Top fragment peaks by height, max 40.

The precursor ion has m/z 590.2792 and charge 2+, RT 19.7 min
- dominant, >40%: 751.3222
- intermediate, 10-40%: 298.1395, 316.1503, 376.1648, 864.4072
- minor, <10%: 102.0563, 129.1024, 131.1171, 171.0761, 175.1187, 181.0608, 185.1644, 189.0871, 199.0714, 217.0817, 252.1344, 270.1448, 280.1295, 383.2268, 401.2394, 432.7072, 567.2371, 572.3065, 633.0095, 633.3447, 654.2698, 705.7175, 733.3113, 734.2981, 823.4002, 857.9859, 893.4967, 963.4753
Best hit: ESVLPSSC[Propionamide]MR
Conf.: likely, 70%
Fragment annotation: y6 751.3222 | b3-H2O 298.1395 | y6²⁺ 376.1648 | y7 864.4072 | b3 316.1503 | b2-H2O 199.0714 | y5 654.2698 | b2 217.0817 | y6-NH3 734.2981 | y4 567.2371 | y8 963.4753 | y1 175.1187 | y7²⁺ 432.7072 | y6-H2O 733.3113 | a2 189.0871 | a1 102.0563

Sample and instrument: Taxonomy: Akkermansia muciniphila ATCC BAA-835. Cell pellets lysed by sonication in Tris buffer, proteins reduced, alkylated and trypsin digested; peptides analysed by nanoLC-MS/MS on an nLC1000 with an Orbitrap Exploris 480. The sample: strain: MucT (ATCC BAA-835); material: cells; medium: basal medium; treatment: vehicle control; time: 12 h. Proteolytic enzyme: trypsin. The spectra come from Orbitrap Exploris 480, and fragmentation was by HCD.